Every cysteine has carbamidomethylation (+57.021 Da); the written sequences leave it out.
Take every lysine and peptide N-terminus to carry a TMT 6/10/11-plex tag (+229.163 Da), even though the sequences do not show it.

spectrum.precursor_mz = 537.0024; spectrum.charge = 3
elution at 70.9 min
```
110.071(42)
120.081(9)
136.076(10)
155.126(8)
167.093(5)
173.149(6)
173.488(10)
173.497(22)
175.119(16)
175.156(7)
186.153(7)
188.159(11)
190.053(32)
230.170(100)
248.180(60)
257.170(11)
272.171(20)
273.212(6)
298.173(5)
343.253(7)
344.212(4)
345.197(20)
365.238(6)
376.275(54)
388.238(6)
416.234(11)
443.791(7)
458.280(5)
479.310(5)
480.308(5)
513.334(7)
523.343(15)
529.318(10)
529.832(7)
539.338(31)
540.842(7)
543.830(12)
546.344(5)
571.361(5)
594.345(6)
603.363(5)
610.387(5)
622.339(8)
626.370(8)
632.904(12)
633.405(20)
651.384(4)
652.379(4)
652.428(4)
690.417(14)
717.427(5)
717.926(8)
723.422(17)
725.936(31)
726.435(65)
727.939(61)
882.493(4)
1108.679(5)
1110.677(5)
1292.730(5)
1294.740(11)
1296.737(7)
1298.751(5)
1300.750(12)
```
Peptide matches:
1. DALKAEFK, confident
PTMs: only the fixed ones
Calculated monoisotopic mass: 1607.9855 Da
Share of listed intensity explained: 30%
Bond coverage: 7 of 7
Observed mass: 1607.985 Da
Stretches of unproven order: none
Labelled peaks:
```
110.071(42) (?)
120.081(9) (imm(F))
136.076(10) (?)
155.126(8) (?)
167.093(5) (?)
173.149(6) (?)
173.488(10) (?)
173.497(22) (?)
175.119(16) (?)
175.156(7) (?)
186.153(7) (?)
188.159(11) (?)
190.053(32) (?)
230.170(100) (tag ion)
248.180(60) (?)
257.170(11) (?)
272.171(20) (?)
273.212(6) (?)
298.173(5) (?)
343.253(7) (?)
344.212(4) (?)
345.197(20) (b1)
365.238(6) (?)
376.275(54) (y1)
388.238(6) (a2)
416.234(11) (b2)
443.791(7) (b4++)
458.280(5) (?)
479.310(5) (b5++)
480.308(5) (?)
513.334(7) (?)
523.343(15) (y2)
529.318(10) (b3)
529.832(7) (?)
539.338(31) (?)
540.842(7) (y5++)
543.830(12) (b6++)
546.344(5) (?)
571.361(5) (?)
594.345(6) (?)
603.363(5) (?)
610.387(5) (?)
622.339(8) (?)
626.370(8) (?)
632.904(12) (y7++)
633.405(20) (?)
651.384(4) (?)
652.379(4) (?)
652.428(4) (?)
690.417(14) (?)
717.427(5) (?)
717.926(8) (?)
723.422(17) (y4)
725.936(31) (?)
726.435(65) (?)
727.939(61) (?)
882.493(4) (?)
1108.679(5) (?)
1110.677(5) (?)
1292.730(5) (?)
1294.740(11) (?)
1296.737(7) (?)
1298.751(5) (?)
1300.750(12) (?)
```

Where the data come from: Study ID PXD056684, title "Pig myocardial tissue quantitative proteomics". Organism of origin: Sus scrofa domesticus. The sample: strain: Large White; material: myocardial tissue. Protease: trypsin. Spectra were recorded on Orbitrap Fusion using HCD fragmentation.